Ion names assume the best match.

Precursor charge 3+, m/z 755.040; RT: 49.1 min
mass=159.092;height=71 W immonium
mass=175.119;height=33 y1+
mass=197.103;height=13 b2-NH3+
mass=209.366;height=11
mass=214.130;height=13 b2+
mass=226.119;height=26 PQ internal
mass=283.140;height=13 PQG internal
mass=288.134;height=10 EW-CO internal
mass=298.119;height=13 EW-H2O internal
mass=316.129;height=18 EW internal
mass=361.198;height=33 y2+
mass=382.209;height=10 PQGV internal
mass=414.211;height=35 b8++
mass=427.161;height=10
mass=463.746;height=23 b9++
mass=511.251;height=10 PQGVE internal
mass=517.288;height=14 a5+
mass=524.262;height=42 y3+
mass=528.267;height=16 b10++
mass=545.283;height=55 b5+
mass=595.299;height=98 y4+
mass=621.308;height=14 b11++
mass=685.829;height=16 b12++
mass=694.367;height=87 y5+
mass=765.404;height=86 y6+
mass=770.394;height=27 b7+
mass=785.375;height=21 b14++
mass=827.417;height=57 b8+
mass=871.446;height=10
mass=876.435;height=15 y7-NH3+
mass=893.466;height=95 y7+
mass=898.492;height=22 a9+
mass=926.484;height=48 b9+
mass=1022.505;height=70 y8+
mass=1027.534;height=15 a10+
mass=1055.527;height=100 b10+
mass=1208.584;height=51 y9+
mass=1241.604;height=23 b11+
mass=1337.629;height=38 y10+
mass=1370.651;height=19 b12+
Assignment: GRPYAPQGVEWEQAVAYWR
Estimated confidence: 99%
Monoisotopic mass: 2262.0970 Da; Bond coverage: 14 of 18; Source protein: 3-isopropylmalate dehydratase large subunit (leuC3, Q0K8G8); Precursor neutral mass: 2262.098 Da; Order not fixed by the main ion series: G1-R2, P3-A5, P6-Q7

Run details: The sample originates from Cupriavidus necator H16. Sample conditions: strain: H16 (DSM 428); genome: GCA_000009285.2; material: whole cells; setting: chemostat steady state; medium: minimal medium, ammonium limitation (fructose carbon source); dilution rate: 0.20 per hour. The digestion used trypsin. Measured on Q Exactive HF (HCD).